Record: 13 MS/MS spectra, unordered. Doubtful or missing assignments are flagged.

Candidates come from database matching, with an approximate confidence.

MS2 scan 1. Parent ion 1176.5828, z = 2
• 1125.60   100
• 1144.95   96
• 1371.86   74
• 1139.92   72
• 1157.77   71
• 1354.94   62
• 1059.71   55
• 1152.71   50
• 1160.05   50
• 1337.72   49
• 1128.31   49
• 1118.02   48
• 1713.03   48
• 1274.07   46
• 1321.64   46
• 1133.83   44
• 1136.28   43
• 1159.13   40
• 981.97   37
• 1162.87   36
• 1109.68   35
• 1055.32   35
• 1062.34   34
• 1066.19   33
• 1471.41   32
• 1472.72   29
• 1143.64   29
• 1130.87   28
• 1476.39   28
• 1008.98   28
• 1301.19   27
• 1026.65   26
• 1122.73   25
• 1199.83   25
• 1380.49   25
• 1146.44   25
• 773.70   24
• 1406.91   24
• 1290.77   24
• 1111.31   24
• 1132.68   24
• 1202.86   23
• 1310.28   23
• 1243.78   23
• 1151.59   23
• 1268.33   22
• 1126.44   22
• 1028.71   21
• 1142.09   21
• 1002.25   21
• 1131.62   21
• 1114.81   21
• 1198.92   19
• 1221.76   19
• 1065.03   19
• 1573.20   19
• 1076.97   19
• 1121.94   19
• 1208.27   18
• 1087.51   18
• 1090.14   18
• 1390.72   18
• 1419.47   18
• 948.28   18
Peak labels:
  1114.81 y9
  1243.78 y10
  1371.86 y11
  1713.03 y14
  981.97 b9
  1109.68 b10
  1221.76 b11-NH3
Peptide call: ILGEQVQNVQENSTDVM[Oxidation]LYR (confidence 0.60)

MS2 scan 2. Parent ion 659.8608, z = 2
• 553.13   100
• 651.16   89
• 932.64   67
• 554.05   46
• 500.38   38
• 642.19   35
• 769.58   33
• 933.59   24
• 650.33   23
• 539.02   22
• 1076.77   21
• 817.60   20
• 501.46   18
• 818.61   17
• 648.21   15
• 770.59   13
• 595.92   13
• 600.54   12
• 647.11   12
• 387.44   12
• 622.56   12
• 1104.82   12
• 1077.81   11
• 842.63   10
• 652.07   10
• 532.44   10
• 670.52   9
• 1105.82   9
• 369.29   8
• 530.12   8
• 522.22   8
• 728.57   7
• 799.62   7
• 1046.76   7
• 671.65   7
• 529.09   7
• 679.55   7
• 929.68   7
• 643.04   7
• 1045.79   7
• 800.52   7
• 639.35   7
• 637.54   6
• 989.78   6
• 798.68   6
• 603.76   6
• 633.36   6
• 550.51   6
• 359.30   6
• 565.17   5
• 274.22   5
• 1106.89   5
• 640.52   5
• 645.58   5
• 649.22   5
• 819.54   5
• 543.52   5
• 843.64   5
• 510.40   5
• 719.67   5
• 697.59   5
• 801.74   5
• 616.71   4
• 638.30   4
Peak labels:
  387.44 y3
  543.52 y5
  600.54 y6
  728.57 y7
  842.63 y8
  989.78 y9
  1076.77 y10
  539.02 y10++
  932.64 b9
  530.12 y10-H2O++
  651.16 parent-H2O++
  843.64 y8 iso1
  933.59 b9 iso1
  1077.81 y10 iso1
Peptide call: IESFNQGGVVLR (confidence 0.99)
Modifications: none; Share of listed intensity explained: 32%; Bonds covered: 7 of 11; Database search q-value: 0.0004; From protein: S1 motif domain-containing protein (SELMODRAFT_96268, D8RLV4); Residues the ladder does not order: I1-E2, G8-V9, V10-R12

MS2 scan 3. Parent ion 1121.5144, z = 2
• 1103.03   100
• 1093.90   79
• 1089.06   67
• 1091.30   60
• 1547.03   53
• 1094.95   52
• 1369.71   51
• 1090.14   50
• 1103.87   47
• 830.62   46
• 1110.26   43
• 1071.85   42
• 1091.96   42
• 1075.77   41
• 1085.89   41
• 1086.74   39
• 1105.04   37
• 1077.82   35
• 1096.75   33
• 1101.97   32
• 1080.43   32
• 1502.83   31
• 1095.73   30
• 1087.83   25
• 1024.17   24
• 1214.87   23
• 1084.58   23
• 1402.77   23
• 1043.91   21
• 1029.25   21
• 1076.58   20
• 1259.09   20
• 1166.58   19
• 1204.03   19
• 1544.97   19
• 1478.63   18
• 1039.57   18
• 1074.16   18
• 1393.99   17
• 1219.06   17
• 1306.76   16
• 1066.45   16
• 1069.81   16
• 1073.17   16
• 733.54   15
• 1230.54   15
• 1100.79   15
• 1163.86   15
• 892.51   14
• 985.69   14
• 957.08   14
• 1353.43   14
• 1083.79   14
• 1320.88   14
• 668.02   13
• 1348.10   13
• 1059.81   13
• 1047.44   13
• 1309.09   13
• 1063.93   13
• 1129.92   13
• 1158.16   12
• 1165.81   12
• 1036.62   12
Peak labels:
  733.54 y7
  830.62 y8
  1029.25 y21++
  1166.58 b13-NH3
Peptide call: GQQANGAANGNAEQTPAAEAM[Oxidation]PK (confidence 0.60)

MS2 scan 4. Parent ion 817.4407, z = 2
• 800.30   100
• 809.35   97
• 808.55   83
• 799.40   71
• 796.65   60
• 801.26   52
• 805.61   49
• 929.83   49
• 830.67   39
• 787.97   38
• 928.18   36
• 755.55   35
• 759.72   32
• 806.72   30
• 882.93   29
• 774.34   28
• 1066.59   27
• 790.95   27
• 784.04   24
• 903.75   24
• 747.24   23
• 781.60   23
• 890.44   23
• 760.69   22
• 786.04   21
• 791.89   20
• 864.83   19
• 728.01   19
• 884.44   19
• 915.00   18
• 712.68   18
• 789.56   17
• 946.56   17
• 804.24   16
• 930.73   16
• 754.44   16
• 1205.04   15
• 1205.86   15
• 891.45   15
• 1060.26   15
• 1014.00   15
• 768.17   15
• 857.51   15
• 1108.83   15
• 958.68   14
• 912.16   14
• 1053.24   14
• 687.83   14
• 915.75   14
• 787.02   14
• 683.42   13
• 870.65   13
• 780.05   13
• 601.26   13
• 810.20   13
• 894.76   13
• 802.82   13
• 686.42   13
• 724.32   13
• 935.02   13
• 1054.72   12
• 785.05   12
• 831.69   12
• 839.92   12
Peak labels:
  759.72 y7
  830.67 y8
  929.83 y9
  1205.04 y11
  946.56 b9
  808.55 parent-H2O++
  831.69 y8 iso1
  930.73 y9 iso1
Peptide call: QLGMFQVAAEILSAR (confidence 0.90)
Modifications: none; Share of listed intensity explained: 16%; Bonds covered: 5 of 14; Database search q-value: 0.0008; From protein: Seipin (SELMODRAFT_444563, D8SB48); Residues the ladder does not order: Q1-M4, F5-Q6, E10-R15

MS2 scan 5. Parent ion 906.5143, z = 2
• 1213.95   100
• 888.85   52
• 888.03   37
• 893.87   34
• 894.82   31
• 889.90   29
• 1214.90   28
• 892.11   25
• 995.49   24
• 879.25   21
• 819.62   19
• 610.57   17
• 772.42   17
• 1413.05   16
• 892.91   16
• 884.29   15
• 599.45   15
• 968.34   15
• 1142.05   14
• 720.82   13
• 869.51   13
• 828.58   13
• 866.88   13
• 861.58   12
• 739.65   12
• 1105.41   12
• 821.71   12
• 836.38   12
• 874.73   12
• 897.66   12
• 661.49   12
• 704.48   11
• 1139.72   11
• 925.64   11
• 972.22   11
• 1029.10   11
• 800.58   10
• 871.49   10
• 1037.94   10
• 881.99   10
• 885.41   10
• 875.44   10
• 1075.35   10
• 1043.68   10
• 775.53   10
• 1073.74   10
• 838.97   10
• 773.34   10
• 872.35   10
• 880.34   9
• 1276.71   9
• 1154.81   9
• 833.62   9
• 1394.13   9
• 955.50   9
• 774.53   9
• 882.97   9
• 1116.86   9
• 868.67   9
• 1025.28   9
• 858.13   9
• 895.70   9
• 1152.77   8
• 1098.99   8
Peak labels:
  610.57 y6
  739.65 y7
  1116.86 y10
  1213.95 y11
  821.71 y15++
  599.45 b6
  1073.74 b10
  1413.05 b13
  897.66 parent-H2O++
  1214.90 y11 iso1
Peptide call: GLLSDLPTLYEPLPGVK (confidence 0.90)
Modifications: none; Share of listed intensity explained: 23%; Bonds covered: 6 of 16; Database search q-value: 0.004; From protein: Alpha-MPP (SELMODRAFT_448827, D8TAH5); Residues the ladder does not order: G1-L2, L3-L6, T8-Y10, P12-L13, P14-K17

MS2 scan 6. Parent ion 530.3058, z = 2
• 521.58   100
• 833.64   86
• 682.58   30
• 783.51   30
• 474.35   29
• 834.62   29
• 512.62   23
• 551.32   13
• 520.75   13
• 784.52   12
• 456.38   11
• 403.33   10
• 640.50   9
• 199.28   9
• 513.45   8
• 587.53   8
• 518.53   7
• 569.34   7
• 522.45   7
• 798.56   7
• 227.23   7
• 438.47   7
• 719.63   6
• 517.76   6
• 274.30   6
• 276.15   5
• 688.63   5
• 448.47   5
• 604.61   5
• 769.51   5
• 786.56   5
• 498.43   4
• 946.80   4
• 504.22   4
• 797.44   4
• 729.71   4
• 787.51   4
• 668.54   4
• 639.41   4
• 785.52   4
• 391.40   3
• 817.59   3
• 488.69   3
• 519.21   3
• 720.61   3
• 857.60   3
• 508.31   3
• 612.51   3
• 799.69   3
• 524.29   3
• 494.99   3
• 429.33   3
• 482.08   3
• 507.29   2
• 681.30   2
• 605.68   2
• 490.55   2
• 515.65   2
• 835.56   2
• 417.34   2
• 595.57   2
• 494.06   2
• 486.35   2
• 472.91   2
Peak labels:
  448.47 y4
  604.61 y6
  719.63 y7
  833.64 y8
  946.80 y9
  227.23 b2
  456.38 b4
  612.51 b6
  587.53 y6-NH3
  438.47 b4-H2O
  199.28 a2
  521.58 parent-H2O++
  605.68 y6 iso1
  720.61 y7 iso1
  834.62 y8 iso1
Peptide call: IINDGVTVTK (confidence 0.99)
Modifications: none; Share of listed intensity explained: 47%; Bonds covered: 5 of 9; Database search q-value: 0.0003; Residues the ladder does not order: G5-V6, T7-K10

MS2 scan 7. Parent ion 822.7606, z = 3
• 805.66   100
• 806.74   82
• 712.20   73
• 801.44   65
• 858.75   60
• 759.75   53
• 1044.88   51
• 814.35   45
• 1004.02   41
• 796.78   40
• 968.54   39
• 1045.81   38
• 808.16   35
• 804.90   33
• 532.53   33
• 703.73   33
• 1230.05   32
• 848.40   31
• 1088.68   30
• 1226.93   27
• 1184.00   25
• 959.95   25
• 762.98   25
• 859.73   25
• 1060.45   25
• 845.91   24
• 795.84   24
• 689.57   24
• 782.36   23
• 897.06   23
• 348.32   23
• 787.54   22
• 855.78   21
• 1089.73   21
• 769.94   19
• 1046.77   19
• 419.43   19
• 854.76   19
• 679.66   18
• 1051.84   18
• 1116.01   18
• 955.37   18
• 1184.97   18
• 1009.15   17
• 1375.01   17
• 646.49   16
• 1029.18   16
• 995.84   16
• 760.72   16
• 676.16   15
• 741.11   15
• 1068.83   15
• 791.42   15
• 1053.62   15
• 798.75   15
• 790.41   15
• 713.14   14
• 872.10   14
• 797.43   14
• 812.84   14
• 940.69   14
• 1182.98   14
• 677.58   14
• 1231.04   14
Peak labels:
  348.32 y4
  532.53 y6
  759.75 y8
  858.75 y9
  1044.88 y10
  1116.01 y11
  1230.05 y12
  1053.62 b9
  712.20 b13++
  804.90 b14++
  854.76 b15++
  1060.45 b19++
  1088.68 b20++
  845.91 b15-H2O++
  760.72 y8 iso1
  859.73 y9 iso1
  1045.81 y10 iso1
  1231.04 y12 iso1
Peptide call: IDEDHTLTQLANAWVNLALGGSK (confidence 0.90)
Modifications: none; Share of listed intensity explained: 33%; Bonds covered: 9 of 22; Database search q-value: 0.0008; Residues the ladder does not order: I1-Q9, L10-A11, N16-L17, A18-L19, G21-K23

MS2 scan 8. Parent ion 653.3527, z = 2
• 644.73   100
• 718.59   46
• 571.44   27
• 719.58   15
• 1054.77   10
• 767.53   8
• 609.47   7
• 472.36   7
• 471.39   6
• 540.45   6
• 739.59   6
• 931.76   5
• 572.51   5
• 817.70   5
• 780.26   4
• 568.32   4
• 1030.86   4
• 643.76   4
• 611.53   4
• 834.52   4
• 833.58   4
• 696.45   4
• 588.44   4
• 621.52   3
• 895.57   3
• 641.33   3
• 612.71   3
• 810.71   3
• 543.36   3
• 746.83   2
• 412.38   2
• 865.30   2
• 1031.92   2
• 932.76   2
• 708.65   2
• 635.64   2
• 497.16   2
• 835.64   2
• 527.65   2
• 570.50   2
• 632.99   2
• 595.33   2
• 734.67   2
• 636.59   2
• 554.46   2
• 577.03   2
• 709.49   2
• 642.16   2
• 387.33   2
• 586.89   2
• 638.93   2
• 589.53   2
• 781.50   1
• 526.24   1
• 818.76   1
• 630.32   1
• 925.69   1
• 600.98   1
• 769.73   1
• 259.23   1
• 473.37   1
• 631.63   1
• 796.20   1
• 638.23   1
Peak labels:
  621.52 y5
  718.59 y6
  817.70 y7
  931.76 y8
  1030.86 y9
  588.44 b5
  471.39 b4-H2O
  472.36 b4-NH3
  571.44 b5-NH3
  644.73 parent-H2O++
  473.37 b4-NH3 iso1
  572.51 b5-NH3 iso1
  589.53 b5 iso1
  719.58 y6 iso1
  818.76 y7 iso1
  932.76 y8 iso1
  1031.92 y9 iso1
Peptide call: QM[Oxidation]VNVPSFLVR (confidence 0.99)
Modifications: oxidation on M2; Share of listed intensity explained: 65%; Bonds covered: 5 of 10; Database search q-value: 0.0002; Residues the ladder does not order: Q1-M2, S7-R11

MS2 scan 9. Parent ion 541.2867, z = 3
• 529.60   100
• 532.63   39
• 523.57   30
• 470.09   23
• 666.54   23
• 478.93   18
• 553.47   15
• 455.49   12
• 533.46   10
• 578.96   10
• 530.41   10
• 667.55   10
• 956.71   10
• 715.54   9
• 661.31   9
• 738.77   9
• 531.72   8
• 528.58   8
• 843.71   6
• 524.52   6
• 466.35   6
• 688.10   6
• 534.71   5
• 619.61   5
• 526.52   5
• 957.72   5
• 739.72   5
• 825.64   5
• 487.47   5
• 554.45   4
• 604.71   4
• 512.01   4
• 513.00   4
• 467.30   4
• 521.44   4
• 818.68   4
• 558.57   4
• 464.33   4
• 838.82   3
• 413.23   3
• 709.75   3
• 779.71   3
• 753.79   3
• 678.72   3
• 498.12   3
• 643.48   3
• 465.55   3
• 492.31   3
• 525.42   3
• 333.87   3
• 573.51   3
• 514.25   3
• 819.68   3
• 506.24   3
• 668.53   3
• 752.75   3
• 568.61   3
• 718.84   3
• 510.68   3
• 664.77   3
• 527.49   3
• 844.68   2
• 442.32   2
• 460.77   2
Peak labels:
  466.35 y4
  553.47 y5
  666.54 y6
  779.71 y7
  532.63 y10++
  487.47 b5
  956.71 b10
  478.93 b10++
  578.96 b12++
  738.77 b15++
  470.09 b10-H2O++
  554.45 y5 iso1
  667.55 y6 iso1
  957.72 b10 iso1
Peptide call: VSGNEAPSTLISFATK (confidence 0.90)
Modifications: none; Share of listed intensity explained: 34%; Bonds covered: 7 of 15; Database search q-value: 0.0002; Residues the ladder does not order: V1-E5, P7-T9, F13-T15

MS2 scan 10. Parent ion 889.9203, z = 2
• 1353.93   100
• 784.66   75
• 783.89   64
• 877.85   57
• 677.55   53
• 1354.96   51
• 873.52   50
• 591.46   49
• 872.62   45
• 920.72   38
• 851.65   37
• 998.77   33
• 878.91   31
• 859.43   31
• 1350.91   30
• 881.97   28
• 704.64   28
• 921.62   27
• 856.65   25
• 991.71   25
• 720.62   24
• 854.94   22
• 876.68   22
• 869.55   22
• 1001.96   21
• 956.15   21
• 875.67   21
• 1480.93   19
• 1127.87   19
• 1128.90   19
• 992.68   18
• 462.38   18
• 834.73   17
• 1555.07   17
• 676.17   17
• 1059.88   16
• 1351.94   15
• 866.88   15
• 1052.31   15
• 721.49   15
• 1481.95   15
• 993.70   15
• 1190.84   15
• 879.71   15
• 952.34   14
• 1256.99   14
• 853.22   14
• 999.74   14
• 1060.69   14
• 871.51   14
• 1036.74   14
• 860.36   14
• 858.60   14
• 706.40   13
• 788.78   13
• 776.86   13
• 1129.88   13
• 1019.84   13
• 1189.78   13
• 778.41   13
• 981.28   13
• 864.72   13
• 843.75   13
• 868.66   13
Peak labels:
  591.46 y5
  720.62 y6
  920.72 y8
  991.71 y9
  859.43 b7
  1059.88 b9
  721.49 y6 iso1
  860.36 b7 iso1
  921.62 y8 iso1
  992.68 y9 iso1
Peptide call: WLLDEMASLESEAER (confidence 0.90)
Modifications: none; Share of listed intensity explained: 16%; Bonds covered: 4 of 14; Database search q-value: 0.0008; Residues the ladder does not order: W1-M6, S8-L9, S11-R15

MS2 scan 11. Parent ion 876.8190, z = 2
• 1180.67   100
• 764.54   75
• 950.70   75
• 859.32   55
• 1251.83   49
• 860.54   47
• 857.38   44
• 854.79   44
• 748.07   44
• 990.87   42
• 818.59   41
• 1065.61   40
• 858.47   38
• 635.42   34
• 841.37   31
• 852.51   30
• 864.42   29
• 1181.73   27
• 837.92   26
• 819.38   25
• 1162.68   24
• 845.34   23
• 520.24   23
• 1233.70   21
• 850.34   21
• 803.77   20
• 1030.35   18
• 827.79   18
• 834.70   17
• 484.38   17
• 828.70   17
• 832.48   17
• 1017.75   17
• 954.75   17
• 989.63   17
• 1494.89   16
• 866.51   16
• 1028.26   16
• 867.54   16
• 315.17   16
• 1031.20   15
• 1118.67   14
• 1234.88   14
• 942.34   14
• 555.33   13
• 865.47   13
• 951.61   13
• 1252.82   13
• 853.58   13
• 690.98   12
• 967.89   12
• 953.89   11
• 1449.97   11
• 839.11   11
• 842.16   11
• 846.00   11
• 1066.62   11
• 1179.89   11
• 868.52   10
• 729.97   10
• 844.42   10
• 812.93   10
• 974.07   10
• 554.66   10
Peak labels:
  520.24 y4
  635.42 y5
  764.54 y6
  950.70 y8
  1065.61 y9
  1180.67 y10
  1251.83 y11
  690.98 y12++
  1494.89 y13
  748.07 y13++
  989.63 b9
  1118.67 b10
  1233.70 b11
  1162.68 y10-H2O
  484.38 b4-H2O
  555.33 b5-H2O
  951.61 y8 iso1
  1066.62 y9 iso1
  1181.73 y10 iso1
  1234.88 b11 iso1
  1252.82 y11 iso1
Peptide call: EENEADDGEEDSEER (confidence 0.99)
Modifications: none; Share of listed intensity explained: 42%; Bonds covered: 9 of 14; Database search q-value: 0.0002; From protein: NAD(P)-binding domain-containing protein (SELMODRAFT_440242, D8RAF1); Residues the ladder does not order: G8-E9, S12-R15

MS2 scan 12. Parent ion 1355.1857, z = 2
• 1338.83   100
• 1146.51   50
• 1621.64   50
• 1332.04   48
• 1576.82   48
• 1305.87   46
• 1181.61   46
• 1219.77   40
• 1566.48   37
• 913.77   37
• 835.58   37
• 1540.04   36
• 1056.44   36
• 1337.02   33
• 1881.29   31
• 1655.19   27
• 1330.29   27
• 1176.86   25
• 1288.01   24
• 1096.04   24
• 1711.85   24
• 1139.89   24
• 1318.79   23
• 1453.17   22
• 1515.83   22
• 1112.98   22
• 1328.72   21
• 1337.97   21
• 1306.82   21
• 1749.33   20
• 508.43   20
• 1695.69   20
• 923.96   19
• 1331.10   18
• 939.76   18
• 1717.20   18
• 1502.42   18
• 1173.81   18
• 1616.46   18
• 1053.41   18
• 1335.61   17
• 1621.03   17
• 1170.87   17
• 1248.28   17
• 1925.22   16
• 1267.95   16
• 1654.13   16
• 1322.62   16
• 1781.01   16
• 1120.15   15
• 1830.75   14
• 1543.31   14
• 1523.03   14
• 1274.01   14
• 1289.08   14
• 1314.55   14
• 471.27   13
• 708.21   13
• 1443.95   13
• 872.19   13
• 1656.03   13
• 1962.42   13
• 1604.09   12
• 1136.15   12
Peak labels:
  1305.87 y11
  1540.04 y13
  1654.13 y14
  1274.01 y23++
  1170.87 b11
  1173.81 y10-H2O
  1717.20 b16-H2O
  1306.82 y11 iso1
Peptide call: YGSNVPLVLLNSFNTDEDTEQILK (confidence 0.60)

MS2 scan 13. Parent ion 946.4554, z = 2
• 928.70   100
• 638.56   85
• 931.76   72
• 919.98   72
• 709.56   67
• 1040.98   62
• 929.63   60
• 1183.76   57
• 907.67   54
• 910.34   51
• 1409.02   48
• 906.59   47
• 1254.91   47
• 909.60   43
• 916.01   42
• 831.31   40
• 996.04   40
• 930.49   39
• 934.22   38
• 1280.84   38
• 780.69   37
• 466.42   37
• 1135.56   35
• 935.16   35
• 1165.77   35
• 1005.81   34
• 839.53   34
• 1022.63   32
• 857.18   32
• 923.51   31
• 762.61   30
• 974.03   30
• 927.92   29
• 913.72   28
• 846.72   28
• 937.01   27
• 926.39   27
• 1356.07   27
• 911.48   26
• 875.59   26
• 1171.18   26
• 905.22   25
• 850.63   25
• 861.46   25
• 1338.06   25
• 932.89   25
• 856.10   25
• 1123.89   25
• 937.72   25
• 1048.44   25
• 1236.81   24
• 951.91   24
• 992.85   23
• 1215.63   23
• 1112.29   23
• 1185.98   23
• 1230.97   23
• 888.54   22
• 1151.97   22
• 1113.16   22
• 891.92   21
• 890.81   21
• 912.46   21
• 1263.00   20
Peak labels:
  466.42 y4
  638.56 y6
  709.56 y7
  780.69 y8
  909.60 y9
  1022.63 y10
  1280.84 y12
  846.72 y15++
  1183.76 b10
  1254.91 b11
  1165.77 b10-H2O
  1236.81 b11-H2O
  937.72 parent-H2O++
Peptide call: SLFTYEELEAATAGFSR (confidence 0.99)
Modifications: none; Share of listed intensity explained: 24%; Bonds covered: 8 of 16; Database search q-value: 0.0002; Residues the ladder does not order: S1-L2, F3-Y5, T12-A13, G14-R17

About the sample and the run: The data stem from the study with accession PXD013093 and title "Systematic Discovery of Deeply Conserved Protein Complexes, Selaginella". This one is from Selaginella moellendorffii. Enzymatic digestion was performed using trypsin. The spectra were recorded on Orbitrap Fusion Lumos. Fragments were measured at unit resolution, so match them within 0.5 m/z.